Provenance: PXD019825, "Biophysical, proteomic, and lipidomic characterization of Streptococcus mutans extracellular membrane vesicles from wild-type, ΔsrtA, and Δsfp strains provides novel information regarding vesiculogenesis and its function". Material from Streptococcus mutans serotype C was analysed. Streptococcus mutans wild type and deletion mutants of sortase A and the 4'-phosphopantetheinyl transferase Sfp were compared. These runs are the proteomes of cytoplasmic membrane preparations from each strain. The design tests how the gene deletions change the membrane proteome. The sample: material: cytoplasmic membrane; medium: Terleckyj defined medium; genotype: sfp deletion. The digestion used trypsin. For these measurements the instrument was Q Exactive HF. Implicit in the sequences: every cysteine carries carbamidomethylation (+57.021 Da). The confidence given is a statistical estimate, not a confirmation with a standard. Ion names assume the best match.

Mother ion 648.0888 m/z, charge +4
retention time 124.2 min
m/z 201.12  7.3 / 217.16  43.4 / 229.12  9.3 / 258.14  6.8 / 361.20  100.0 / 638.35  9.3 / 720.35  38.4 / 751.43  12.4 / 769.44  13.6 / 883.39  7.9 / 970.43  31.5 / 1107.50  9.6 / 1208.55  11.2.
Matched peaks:
361.20	y2
720.35	y5
970.43	y7
769.44	b7
751.43	b7-H2O
1208.55	y9
1107.50	y8
229.12	int(DL)
638.35	b6-H2O
883.39	y6
201.12	int(DL-CO)
258.14	b2
Call: EKLGDLLLASEVITHSYPFDWR, good
Formula: C120H181N29O35
Theoretical neutral mass: 2588.3275 Da
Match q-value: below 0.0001
Taxon: Streptococcus mutans
Precursor neutral mass: 2588.326 Da
Stretches of unproven order: E1-K2, L3-L7, L8-I13, P18-D20, W21-R22